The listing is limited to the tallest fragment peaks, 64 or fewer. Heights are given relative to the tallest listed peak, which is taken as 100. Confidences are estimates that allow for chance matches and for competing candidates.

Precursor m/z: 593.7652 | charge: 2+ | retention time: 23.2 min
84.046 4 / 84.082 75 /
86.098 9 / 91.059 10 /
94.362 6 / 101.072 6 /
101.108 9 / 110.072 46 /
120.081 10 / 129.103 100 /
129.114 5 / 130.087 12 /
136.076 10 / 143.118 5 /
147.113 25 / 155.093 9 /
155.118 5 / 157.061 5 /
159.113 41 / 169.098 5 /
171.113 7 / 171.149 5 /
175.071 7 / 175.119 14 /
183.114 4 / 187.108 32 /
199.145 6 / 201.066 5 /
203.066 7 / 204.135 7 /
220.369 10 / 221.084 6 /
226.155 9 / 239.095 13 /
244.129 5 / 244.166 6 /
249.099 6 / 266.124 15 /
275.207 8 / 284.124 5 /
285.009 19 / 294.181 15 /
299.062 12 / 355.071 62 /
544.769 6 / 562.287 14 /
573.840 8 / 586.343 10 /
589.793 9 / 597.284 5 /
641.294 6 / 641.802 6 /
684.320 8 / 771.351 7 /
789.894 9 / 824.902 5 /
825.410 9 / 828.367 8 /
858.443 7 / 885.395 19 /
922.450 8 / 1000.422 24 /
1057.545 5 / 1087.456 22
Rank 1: VSDGGSSSTDFK 0.99
Modifications: none
Molecular formula: C48H75N13O22
Precursor error: +0.7 ppm
Share of listed intensity explained: 48%
Bond coverage: 9 of 11
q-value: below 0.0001
Protein's organism: Homo sapiens
Precursor neutral mass: 1185.516 Da
Peak annotations:
mz,ion
147.113,y1
294.181,y2
597.284,y5
684.320,y6
771.351,y7
828.367,y8
885.395,y9
1000.422,y10
1087.456,y11
187.108,b2
129.103,y1-H2O
130.087,y1-NH3
169.098,b2-H2O
284.124,b3-H2O
159.113,a2
84.082,imm(K-NH3)
101.108,imm(K)
120.081,imm(F)

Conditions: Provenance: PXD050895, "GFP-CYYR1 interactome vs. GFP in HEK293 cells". The sample was prepared from Homo sapiens. Conditions of this sample: strain: HEK293; material: cell lysate; extract: GFP-Trap affinity pull-down. The protein sample was treated with trypsin for digestion. Fragmentation by HCD; spectra measured on Q Exactive HF-X.